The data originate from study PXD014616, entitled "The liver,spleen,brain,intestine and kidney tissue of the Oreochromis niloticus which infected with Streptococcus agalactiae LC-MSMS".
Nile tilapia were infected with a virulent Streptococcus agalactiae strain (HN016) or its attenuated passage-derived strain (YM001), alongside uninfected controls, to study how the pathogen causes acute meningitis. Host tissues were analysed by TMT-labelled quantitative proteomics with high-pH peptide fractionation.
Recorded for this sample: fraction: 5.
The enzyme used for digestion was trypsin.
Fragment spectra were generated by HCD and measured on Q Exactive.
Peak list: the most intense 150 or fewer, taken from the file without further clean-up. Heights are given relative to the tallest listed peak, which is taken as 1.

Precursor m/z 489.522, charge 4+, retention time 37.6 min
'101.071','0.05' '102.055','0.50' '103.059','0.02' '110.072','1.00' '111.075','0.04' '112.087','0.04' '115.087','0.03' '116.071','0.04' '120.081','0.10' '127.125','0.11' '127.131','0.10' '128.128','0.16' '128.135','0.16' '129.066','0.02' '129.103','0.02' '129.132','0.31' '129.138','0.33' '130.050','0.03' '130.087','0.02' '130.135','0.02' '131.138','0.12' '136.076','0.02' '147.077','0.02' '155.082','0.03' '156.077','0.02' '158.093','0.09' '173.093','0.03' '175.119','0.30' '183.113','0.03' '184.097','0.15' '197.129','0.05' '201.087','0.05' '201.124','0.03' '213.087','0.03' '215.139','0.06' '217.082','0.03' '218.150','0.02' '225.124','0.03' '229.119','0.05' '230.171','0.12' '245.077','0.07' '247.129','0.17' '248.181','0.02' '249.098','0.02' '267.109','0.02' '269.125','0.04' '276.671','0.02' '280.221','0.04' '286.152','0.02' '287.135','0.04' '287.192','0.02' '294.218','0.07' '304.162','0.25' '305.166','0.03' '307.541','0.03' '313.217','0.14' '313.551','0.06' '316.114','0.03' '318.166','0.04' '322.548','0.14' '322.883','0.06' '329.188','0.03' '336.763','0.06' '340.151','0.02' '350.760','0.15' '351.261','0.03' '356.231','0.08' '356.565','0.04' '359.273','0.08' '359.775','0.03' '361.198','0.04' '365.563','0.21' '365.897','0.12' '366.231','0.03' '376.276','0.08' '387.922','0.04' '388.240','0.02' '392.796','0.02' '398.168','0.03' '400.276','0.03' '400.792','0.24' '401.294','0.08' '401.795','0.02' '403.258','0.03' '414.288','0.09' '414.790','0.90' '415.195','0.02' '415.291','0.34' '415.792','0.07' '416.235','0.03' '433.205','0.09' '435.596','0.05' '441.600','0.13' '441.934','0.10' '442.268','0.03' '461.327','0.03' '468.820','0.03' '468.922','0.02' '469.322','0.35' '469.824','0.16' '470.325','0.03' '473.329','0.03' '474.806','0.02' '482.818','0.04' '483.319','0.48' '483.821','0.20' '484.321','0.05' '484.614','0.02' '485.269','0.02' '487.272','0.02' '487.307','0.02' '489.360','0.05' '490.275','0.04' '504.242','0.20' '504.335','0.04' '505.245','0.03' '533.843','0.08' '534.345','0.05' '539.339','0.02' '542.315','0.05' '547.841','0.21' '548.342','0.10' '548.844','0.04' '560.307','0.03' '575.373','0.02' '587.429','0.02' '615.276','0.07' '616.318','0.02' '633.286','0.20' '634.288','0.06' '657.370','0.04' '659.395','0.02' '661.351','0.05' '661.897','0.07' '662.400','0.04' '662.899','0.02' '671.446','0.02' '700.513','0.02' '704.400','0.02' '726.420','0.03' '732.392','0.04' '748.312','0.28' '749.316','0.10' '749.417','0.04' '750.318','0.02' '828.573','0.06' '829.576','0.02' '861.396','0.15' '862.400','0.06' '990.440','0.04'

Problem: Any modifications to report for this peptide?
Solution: Yes. Modification(s): a TMT 6/10/11-plex tag on the N-terminus and a TMT 6/10/11-plex tag on K1.

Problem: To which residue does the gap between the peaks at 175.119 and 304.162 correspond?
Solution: The peaks are 129.043 apart, matching glutamate (E) with residue mass 129.043.

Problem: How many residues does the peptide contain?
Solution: Residues: 12.

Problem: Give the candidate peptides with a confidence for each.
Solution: (tmt)-K(tmt)LQHELDEAEER
Probability correct: 99%

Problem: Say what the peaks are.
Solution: 175.119 -> y(1), 304.162 -> y(2), 433.205 -> y(3), 504.242 -> y(4), 633.286 -> y(5), 748.312 -> y(6), 861.396 -> y(7), 990.440 -> y(8), 587.429 -> b(1), 294.218 -> b(1)++, 700.513 -> b(2), 350.760 -> b(2)++, 828.573 -> b(3), 414.790 -> b(3)++, 483.319 -> b(4)++, 322.548 -> b(4)+++, 547.841 -> b(5)++, 365.563 -> b(5)+++, 403.258 -> b(6)+++, 661.897 -> b(7)++, 441.600 -> b(7)+++, 726.420 -> b(8)++, 484.614 -> b(8)+++, 158.093 -> y(1)-NH3, 286.152 -> y(2)-H2O, 287.135 -> y(2)-NH3, 415.195 -> y(3)-H2O, 615.276 -> y(5)-H2O, 474.806 -> b(4)-NH3++, 485.269 -> p-NH3++++, 173.093 -> EA-CO internal, 201.087 -> EA internal, 201.124 -> LD-CO internal, 217.082 -> DE-CO internal, 229.119 -> LD internal, 245.077 -> DE internal, 249.098 -> HE-H2O internal, 267.109 -> HE internal, 316.114 -> DEA internal, 101.071 -> imm(Q), 102.055 -> imm(E), 110.072 -> imm(H), 112.087 -> imm(R-NH3), 230.171 -> intact tag, 127.125 -> reporter, 127.131 -> reporter, 128.128 -> reporter, 128.135 -> reporter, 129.132 -> reporter, 129.138 -> reporter, 130.135 -> reporter, 131.138 -> reporter, 103.059 -> imm(E) M+1, 111.075 -> imm(H) M+1, 305.166 -> y(2) M+1, 322.883 -> b(4)+++ M+1, 351.261 -> b(2)++ M+1, 365.897 -> b(5)+++ M+1, 366.231 -> b(5)+++ M+2, 415.291 -> b(3)++ M+1, 415.792 -> b(3)++ M+2, 441.934 -> b(7)+++ M+1, 442.268 -> b(7)+++ M+2, 483.821 -> b(4)++ M+1, 484.321 -> b(4)++ M+2, 505.245 -> y(4) M+1, 548.342 -> b(5)++ M+1, 548.844 -> b(5)++ M+2, 634.288 -> y(5) M+1, 662.400 -> b(7)++ M+1, 662.899 -> b(7)++ M+2, 749.316 -> y(6) M+1, 750.318 -> y(6) M+2, 829.576 -> b(3) M+1, 862.400 -> y(7) M+1

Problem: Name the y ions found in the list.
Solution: y1, y2, y3, y4, y5, y6, y7 and y8.